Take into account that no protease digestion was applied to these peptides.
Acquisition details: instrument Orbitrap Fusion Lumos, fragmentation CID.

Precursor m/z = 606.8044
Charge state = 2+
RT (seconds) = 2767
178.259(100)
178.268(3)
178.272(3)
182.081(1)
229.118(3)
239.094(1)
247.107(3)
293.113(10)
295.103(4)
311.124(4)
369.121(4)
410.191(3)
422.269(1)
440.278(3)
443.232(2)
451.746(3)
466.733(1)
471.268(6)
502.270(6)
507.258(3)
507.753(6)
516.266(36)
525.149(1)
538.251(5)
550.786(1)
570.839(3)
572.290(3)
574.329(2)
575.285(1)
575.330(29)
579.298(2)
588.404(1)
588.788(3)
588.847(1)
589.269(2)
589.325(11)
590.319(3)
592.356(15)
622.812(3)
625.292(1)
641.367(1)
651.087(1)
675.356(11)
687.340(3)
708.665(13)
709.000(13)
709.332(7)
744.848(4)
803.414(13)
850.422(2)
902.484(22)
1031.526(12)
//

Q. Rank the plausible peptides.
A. SRVQGFQVEY
Est. probability: 99%
Alternatives: none

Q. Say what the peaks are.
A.
182.081,y1
311.124,y2
410.191,y3
538.251,y4
471.268,b4
675.356,b6
803.414,b7
902.484,b8
451.746,b8++
1031.526,b9
516.266,b9++
293.113,y2-H2O
443.232,b8-NH3++
507.258,b9-H2O++
507.753,b9-NH3++

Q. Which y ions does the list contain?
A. y1, y2, y3 and y4.

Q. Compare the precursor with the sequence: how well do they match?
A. The calculated value is m/z 606.8040, and the resulting error is +0.6 ppm.

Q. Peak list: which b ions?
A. b4, b6, b7, b8 and b9.

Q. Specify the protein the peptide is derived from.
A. Double-stranded RNA-binding protein Staufen homolog 1 (STAU1, O95793), residues 497 to 506.